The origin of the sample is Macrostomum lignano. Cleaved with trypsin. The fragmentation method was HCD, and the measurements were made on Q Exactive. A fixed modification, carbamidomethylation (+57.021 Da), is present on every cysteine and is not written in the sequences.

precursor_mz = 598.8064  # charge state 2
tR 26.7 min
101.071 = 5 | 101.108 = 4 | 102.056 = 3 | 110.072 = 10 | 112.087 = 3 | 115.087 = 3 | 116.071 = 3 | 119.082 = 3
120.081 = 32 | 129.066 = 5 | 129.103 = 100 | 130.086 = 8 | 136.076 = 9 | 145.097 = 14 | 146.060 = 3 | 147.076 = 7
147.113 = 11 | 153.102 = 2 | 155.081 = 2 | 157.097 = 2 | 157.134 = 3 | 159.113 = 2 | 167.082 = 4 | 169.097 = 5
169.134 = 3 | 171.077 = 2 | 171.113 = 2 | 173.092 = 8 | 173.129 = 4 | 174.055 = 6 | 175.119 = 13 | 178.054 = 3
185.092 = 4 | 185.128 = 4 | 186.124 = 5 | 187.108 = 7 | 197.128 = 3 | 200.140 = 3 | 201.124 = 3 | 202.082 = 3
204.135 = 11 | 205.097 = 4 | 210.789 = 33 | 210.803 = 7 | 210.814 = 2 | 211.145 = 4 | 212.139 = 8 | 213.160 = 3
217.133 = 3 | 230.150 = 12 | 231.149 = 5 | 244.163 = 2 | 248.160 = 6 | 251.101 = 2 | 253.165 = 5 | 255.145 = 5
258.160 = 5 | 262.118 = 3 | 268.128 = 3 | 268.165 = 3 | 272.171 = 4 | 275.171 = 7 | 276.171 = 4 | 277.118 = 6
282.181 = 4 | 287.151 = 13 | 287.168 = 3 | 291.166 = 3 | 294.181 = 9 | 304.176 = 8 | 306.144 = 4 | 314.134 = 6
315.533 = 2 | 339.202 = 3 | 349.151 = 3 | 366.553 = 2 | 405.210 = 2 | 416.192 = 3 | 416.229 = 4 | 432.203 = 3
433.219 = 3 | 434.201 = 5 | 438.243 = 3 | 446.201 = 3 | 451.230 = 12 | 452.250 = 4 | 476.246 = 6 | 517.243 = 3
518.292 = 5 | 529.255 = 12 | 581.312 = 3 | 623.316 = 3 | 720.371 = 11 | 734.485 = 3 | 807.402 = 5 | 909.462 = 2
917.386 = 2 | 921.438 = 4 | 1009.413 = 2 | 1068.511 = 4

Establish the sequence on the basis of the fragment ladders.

The precursor, m/z 598.8064 with charge state 2+, has neutral mass 1195.598 Da.

y series, read from the C-terminus, starting from water plus a proton (19.018):
y1 147.113: +128.095 = K
y2 204.135: +57.022 = G
y3 275.171: +71.036 = A
y5 476.246: +201.075 = possibly N + S
y6 623.316: +147.070 = F
y7 720.371: +97.055 = P
y8 807.402: +87.031 = S
y9 921.438: +114.036 = N
y10 1068.511: +147.073 = F
Step from the final y ion to the whole peptide (MH+): 128.09 = K

Reading, N- to C-terminus: KFNSPF{201.075}AGK (unresolved stretches are given as masses).

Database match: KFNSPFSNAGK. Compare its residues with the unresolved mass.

201.075 Da is SN, whose residues add up to 201.075.
The peptide's calculated mass is 1195.599 Da.

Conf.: almost certain, 99%
Peak identities: 147.113 is y1, 204.135 is y2, 275.171 is y3, 476.246 is y5, 623.316 is y6, 720.371 is y7, 807.402 is y8, 921.438 is y9, 1068.511 is y10, 276.171 is b2, 129.103 is y1-H2O, 130.086 is y1-NH3, 186.124 is y2-H2O, 187.108 is y2-NH3, 258.160 is b2-H2O, 517.243 is b10-NH3²⁺, 101.108 is a1, 120.081 is immonium F